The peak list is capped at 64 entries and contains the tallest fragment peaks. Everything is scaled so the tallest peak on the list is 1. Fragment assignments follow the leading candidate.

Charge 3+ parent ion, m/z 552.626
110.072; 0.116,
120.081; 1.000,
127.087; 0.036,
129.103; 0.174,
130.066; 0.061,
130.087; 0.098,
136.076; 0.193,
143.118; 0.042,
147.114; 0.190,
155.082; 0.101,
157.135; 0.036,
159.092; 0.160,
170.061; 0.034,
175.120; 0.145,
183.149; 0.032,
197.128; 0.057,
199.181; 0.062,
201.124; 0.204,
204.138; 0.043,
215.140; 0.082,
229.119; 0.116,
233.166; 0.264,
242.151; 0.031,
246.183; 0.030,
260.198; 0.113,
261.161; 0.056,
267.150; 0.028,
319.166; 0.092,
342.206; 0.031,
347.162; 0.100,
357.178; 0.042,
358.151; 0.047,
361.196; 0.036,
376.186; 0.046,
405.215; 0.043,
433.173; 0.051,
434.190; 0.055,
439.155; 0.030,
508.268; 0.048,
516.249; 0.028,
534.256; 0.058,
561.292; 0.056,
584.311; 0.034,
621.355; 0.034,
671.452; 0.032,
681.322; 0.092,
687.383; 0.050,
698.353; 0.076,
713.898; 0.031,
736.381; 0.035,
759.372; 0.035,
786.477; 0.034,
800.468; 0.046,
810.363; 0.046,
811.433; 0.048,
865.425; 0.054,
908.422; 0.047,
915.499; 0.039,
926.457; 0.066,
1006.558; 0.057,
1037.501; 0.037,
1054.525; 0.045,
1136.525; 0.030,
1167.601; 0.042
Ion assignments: 147.114: y1 | 260.198: y2 | 561.292: y5 | 698.353: y6 | 811.433: y7 | 926.457: y8 | 1054.525: y9 | 1167.601: y10 | 584.311: y10++ | 261.161: b2 | 376.186: b3 | 129.103: y1-H2O | 130.087: y1-NH3 | 681.322: y6-NH3 | 1037.501: y9-NH3 | 233.166: a2 | 201.124: LD-CO internal | 229.119: LD internal | 242.151: LQ internal | 342.206: LDI internal | 357.178: LQD internal | 439.155: HGED internal | 110.072: imm. H | 120.081: imm. F
Potential peptides:
1) FLDILQDLHGEDLK (almost certain, 99%)
Modified residues: none; Theoretical neutral mass: 1654.8566 Da; Explained intensity: 57%; Bond coverage: 10 of 13; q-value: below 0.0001; Residues the ladder does not order: F1-L2, G10-D12

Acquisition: The proteins were cleaved with trypsin. Fragmentation method: HCD.